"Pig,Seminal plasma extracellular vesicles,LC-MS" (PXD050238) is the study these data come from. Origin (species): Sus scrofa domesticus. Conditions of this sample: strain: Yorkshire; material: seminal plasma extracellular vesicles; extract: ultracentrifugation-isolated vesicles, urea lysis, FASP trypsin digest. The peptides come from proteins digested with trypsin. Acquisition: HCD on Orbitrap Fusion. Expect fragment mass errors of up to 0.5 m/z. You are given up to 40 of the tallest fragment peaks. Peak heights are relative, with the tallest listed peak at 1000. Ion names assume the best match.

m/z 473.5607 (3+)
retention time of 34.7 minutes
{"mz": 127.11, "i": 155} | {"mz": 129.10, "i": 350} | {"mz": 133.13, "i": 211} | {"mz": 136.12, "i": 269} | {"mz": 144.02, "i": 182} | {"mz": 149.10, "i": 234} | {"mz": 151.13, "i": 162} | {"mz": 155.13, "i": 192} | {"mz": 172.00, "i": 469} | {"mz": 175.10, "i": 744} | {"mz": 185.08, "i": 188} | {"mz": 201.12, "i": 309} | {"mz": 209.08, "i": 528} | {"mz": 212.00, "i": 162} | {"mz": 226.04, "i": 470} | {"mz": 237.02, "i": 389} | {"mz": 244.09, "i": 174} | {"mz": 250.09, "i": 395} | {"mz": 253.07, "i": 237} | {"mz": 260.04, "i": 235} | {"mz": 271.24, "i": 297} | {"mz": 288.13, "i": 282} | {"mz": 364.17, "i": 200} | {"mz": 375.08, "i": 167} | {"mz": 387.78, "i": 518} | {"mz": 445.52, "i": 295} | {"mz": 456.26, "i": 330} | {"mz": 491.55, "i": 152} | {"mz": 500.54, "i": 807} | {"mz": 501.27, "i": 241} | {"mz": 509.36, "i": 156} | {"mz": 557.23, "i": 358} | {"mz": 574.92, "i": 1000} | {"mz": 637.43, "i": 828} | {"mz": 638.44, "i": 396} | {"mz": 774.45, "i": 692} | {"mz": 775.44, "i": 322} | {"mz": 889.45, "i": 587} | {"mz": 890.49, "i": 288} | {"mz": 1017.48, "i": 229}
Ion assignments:
y1: 175.10
y2: 288.13
y4: 637.43
y5: 774.45
y5++: 387.78
y6: 889.45
y6++: 445.52
y7: 1017.48
y7++: 509.36
y8++: 574.92
b2: 172.00
y3-H2O: 456.26
b2-NH3: 155.13
b3-H2O: 253.07
a2: 144.02
b3 or y2-NH3: 271.24
imm. Y: 136.12
y4 iso1: 638.44
y5 iso1: 775.44
y6 iso1: 890.49
Match: NGVMQDHYWLR (prob. 99%)
Chemical formula: C63H91N19O17S
Explained intensity: 59%
Precursor neutral mass: 1417.660 Da
Stretches of unproven order: N1-G2, Y8-W9